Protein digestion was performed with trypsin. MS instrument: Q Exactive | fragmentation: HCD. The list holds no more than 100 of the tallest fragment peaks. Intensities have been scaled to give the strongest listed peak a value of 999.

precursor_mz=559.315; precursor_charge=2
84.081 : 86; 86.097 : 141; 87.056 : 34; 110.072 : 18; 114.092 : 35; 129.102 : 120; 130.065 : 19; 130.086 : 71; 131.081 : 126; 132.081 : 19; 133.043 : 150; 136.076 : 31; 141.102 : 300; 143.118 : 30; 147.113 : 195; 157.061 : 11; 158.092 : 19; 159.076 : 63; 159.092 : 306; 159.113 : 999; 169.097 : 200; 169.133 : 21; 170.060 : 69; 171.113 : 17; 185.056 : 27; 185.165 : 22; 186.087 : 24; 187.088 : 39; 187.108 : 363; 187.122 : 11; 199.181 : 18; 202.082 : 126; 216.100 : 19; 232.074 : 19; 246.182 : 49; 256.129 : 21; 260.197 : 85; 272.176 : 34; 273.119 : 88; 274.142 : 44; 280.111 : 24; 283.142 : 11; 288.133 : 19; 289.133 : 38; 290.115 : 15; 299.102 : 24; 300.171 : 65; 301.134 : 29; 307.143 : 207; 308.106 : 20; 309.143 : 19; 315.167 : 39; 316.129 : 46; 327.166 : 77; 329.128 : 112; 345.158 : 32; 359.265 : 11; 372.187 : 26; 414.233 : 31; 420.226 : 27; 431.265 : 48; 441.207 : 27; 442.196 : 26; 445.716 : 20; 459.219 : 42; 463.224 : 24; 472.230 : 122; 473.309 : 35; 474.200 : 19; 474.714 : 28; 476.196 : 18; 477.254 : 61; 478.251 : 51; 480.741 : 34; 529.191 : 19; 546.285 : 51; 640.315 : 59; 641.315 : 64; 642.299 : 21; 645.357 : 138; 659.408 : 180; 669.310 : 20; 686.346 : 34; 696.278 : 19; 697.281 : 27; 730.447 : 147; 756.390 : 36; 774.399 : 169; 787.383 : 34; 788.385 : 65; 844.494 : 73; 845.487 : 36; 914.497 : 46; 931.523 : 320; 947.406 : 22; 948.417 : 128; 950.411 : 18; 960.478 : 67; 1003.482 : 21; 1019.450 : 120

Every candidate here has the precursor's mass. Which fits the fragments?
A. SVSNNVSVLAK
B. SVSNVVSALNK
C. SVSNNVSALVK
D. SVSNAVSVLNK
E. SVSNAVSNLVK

SVSNAVSNLVK, candidate E. Count of matched b and y ions: 7 for A, 6 for B, 8 for C, 9 for D and 11 for E.

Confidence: 0.99
Ions assigned:
mz,ion
159.113,a2
187.108,b2
931.523,y9
169.097,b2-H2O
147.113,y1
659.408,y6
730.447,y7
86.097,immonium L/I
202.082,internal SN
129.102,y1-H2O
273.119,internal SNA
84.081,immonium K-NH3
844.494,y8
130.086,y1-NH3
246.182,y2
914.497,y9-NH3
274.142,b3
459.219,b5
315.167,internal SNL
473.309,y4
87.056,immonium N
414.233,y8-NH3 2+
143.118,internal AV-CO
441.207,b5-H2O
442.196,b5-NH3
372.187,internal VSNA
186.087,internal NA
256.129,b3-H2O
158.092,internal NA-CO
171.113,internal AV
359.265,y3
Further peaks fit a co-eluting peptide: SAWEVDNGIK (2+, m/z 559.78): b2 159.076, y2 260.197, b3 345.158, y4 431.265, b4 474.200, y5 546.285, y6 645.357, y7 774.399, y8 960.478